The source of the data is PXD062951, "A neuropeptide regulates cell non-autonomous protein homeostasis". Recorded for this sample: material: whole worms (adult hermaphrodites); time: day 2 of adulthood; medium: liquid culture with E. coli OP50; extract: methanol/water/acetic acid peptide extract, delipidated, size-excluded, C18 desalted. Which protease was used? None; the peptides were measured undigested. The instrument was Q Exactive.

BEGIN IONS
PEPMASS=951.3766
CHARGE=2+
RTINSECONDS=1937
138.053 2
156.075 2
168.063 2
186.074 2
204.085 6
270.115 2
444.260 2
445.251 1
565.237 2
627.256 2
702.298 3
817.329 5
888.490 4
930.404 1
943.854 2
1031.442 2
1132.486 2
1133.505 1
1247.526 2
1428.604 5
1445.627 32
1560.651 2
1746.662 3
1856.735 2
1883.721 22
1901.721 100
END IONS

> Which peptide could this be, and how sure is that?
[-17.0265]-QDDDPTDTTIDHTGHNH
Confidence: 0.99
Runners-up: nothing close

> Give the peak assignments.
y1 156.075, y2 270.115, y5 565.237, y6 702.298, y7 817.329, y8 930.404, y9 1031.442, y10 1132.486, y11 1247.526, y13-NH3 1428.604, y13 1445.627, y14 1560.651, b16 1746.662, prec 1901.721

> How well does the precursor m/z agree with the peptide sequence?
Theoretical m/z 951.3803; mass error -3.9 ppm.